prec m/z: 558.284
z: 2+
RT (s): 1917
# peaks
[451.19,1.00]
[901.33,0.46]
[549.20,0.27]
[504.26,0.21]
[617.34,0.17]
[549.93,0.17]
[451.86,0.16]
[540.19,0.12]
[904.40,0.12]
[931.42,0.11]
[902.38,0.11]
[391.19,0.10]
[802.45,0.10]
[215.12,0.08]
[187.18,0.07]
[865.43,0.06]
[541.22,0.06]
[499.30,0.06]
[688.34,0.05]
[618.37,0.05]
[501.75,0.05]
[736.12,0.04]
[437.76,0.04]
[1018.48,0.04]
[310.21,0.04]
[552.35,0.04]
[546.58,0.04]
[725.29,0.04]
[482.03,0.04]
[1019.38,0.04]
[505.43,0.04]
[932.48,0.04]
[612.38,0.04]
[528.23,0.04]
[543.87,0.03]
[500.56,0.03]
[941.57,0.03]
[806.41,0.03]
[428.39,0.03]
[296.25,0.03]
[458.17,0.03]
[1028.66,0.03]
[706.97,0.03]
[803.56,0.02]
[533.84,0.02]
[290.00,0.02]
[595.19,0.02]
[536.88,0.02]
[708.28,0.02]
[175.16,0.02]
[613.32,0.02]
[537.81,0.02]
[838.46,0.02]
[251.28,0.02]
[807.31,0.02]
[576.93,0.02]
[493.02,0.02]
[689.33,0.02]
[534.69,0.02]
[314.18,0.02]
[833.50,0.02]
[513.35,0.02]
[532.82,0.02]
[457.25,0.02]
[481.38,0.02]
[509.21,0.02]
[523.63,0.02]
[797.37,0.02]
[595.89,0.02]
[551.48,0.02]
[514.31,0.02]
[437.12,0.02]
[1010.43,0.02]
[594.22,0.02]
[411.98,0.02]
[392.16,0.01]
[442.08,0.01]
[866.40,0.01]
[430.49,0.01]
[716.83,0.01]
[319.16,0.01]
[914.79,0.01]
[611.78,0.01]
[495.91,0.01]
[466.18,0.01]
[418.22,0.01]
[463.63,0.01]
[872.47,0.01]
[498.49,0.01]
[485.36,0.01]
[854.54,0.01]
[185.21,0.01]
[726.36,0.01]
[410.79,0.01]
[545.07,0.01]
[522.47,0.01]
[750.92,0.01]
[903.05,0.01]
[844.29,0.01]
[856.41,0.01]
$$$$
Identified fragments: 175.16: y1; 290.00: y2; 296.25: b3-H2O; 391.19: y3; 392.16: y3 M+1; 499.30: b5; 504.26: y4; 505.43: y4 M+1; 549.20: p-H2O++; 595.19: b6-NH3; 612.38: b6; 617.34: y5; 618.37: y5 M+1; 688.34: y6; 689.33: y6 M+1; 708.28: b7-NH3; 725.29: b7; 726.36: b7 M+1; 802.45: y7; 803.56: y7 M+1; 931.42: y8; 932.48: y8 M+1; 941.57: b9; 1018.48: y9
Peptide: PSENAILTDR
Estimated probability: 90%
Modified residues: none
Explained intensity: 29%
Bond coverage: 9 of 9
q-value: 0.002
From protein: Polyribonucleotide nucleotidyltransferase (pnp, A0A1M6CEG3)
Taxon: Butyrivibrio fibrisolvens

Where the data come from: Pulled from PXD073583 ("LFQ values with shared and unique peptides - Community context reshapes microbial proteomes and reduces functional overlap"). The sample: medium: YCFA medium. Peptides were generated by digestion with trypsin. Ions fragmented via CID. MS2 resolution: low (0.5 m/z tolerance).